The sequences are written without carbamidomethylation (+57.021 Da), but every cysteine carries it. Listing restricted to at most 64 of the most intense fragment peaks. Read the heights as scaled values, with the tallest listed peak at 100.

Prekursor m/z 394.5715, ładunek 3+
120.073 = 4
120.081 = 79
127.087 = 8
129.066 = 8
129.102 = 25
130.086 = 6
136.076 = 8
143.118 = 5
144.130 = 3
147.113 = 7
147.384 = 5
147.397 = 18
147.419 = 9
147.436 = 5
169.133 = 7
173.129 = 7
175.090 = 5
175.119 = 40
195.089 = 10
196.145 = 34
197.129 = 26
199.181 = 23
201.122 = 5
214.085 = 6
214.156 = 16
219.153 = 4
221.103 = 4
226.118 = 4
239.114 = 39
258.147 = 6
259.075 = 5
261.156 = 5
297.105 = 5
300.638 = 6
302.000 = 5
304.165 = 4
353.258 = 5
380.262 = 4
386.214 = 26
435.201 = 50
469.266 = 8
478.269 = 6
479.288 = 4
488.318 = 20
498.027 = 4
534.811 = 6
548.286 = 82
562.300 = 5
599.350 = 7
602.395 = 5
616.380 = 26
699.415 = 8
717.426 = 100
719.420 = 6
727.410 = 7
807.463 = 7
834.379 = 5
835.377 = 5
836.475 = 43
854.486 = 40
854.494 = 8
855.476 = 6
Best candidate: ILTHTQSLIR, probability 99%
Molecular formula: C52H92N16O15
Calculated mass: 1180.6928 Da
Precursor mass error: -0.1 ppm
Intensity explained: 34%
Bonds covered: 7 of 9
Observed mass: 1180.693 Da
Stretches of unproven order: S7-I9
Fragment matches:
* 175.119 = y1
* 199.181 = a2
* 469.266 = y8-H2O²⁺
* 478.269 = y8²⁺
* 488.318 = y4
* 534.811 = y9²⁺
* 599.350 = y5-NH3
* 616.380 = y5
* 699.415 = y6-H2O
* 717.426 = y6
* 836.475 = y7-H2O
* 854.486 = y7

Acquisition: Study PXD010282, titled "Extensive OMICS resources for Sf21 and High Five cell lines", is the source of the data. Organisms in this study: Spodoptera frugiperda and Trichoplusia ni. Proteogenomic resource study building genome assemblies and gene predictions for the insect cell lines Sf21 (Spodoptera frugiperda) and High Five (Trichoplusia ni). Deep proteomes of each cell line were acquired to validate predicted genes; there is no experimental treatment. Conditions of this sample: strain: High Five; material: cells; extract: tryptic peptides, high pH reversed-phase prefractionated; method: MaxQuant Andromeda peak list, HCD FTMS. Protein cleavage by trypsin. Fragments with a clear isotope pattern were recalculated as singly charged ions.